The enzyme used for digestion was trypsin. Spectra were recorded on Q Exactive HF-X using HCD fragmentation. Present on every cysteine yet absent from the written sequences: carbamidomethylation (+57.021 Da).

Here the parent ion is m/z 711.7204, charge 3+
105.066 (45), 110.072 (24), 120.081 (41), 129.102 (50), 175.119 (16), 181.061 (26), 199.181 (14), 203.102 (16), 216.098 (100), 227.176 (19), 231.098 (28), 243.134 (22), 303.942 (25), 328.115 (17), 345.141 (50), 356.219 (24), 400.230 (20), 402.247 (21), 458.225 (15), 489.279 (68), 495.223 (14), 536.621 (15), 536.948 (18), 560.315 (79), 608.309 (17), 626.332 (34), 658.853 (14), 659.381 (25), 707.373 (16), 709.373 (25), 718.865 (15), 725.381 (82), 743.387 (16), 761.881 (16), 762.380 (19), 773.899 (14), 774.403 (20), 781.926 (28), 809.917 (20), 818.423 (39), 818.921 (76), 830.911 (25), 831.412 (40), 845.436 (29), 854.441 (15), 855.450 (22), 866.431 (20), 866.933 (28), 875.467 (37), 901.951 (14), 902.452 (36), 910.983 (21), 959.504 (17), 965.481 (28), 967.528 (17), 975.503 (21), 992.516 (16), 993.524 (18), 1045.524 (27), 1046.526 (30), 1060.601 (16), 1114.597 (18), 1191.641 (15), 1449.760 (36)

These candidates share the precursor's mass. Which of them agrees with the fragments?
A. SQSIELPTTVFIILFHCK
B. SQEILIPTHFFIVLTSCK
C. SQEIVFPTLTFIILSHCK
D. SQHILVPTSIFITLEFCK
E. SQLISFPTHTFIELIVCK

Candidate B.

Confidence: confident
Peak identities: y4 (495.223) | y5 +L (608.309) | y6 +V (707.373) | y8 +FI (967.528) | y9 +F (1114.597) | y10 2+ +H (626.332) | y12 +PT (1449.760) | y12 2+ (725.381) | y13 2+ +I (781.926) | b2 +SQ (216.098) | b3 +E (345.141) | b4 +I (458.225) | y1-H2O (129.102) | b3-NH3 (328.115) | internal EIL (356.219) | internal PTHFFI (743.387) | imm. H (110.072) | imm. F (120.081)